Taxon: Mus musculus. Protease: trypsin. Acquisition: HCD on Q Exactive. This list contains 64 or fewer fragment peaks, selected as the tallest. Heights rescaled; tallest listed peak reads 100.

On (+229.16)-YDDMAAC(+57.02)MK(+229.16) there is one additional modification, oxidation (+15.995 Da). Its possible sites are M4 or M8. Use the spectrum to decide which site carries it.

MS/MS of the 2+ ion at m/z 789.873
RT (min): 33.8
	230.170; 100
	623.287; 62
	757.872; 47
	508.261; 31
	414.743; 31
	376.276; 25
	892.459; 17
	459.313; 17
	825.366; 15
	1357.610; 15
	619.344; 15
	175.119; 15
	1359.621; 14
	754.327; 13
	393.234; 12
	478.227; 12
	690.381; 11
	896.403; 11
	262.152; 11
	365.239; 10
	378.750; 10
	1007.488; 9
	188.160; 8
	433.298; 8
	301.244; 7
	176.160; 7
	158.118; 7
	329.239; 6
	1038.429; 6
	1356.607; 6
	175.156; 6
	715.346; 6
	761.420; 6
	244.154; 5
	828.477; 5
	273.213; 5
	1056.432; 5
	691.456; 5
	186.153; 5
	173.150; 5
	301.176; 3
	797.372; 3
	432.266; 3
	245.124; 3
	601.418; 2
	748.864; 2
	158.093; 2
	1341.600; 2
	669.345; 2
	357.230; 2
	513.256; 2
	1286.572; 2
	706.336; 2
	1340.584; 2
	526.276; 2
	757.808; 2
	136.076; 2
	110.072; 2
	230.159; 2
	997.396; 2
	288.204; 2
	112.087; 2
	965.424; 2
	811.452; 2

The ions b4+ at 754.327, b5+ at 825.366 and b6+ at 896.403 fit M8 and not M4. Site assignment: M8 ((+229.16)-YDDMAAC(+57.02)M(+15.99)K(+229.16)).

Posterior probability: 99%
Fragment annotation: immonium Y 136.076, intact tag 230.170, a1+ 365.239, y1+ 376.276, b1+ 393.234, y2-CH4SO+ 459.313, b2+ 508.261, y3-CH4SO+ 619.344, b3+ 623.287, y4-CH4SO+ 690.381, b4+ 754.327, precursor-CH4SO++ 757.872, y5-CH4SO+ 761.420, a5+ 797.372, b5+ 825.366, y6-CH4SO+ 892.459, b6+ 896.403, y7-CH4SO+ 1007.488, b7-H2O+ 1038.429, b7+ 1056.432